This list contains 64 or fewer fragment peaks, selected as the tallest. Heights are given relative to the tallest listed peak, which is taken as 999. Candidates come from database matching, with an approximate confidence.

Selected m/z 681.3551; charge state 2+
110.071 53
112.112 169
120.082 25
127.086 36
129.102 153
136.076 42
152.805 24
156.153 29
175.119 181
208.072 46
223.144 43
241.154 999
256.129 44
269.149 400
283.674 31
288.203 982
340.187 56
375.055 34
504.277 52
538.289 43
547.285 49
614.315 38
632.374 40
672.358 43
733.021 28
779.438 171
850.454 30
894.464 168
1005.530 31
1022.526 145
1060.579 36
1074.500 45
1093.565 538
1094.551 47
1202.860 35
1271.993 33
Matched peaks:
175.119,y1 +R
288.203,y2 +L
504.277,y4 +TD
632.374,y5 +K
779.438,y6 +F
894.464,y7 +D
1022.526,y8 +Q
1093.565,y9 +A
547.285,y9²⁺
269.149,b2 +(+26.02)-EI
340.187,b3 +A
1074.500,b9
241.154,a2
672.358,parent-H2O²⁺
120.082,Imm-F
Proposed peptide: (+26.02)-EIAQDFKTDLR - fairly confident, 85%; or something unlisted - doubtful, 15%
PTMs: an acetaldehyde adduct on the N-terminus
Precursor mass error: -2.2 ppm
Explained intensity: 79%
Cleavages seen: 8 of 10
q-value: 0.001
Measured neutral mass: 1360.696 Da
Residues whose order the peaks leave open: E1-I2, T8-D9

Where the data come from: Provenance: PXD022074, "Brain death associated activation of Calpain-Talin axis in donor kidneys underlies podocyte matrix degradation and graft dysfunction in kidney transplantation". The sample was obtained from Homo sapiens. Sample details: run type: fraction series; material: kidney cortex biopsy, pooled; fraction: gel slice 23. The proteins had been digested by trypsin. MS instrument: Q Exactive HF.